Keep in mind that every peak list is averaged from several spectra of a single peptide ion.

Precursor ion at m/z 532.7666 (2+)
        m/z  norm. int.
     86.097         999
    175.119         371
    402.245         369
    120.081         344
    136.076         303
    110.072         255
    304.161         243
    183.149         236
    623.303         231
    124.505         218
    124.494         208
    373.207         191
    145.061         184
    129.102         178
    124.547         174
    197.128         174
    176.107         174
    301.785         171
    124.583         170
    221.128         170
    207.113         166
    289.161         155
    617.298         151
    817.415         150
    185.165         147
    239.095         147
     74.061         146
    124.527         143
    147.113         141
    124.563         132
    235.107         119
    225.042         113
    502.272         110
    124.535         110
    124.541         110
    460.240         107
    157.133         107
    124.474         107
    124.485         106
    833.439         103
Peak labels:
imm(L/I) 86.097
y1-H2O 129.102
imm(Y) 136.076
b2 145.061
y1 147.113
y3 373.207
y4 460.240
y5 623.303
y7 833.439
Assignment: SGSPIYSPEK - almost certain
Mods: none; Bond coverage: 6 of 9; Residues the ladder does not order: S1-G2, P4-I5, P8-E9

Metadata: Sample origin: Escherichia coli. Fragmentation type: HCD.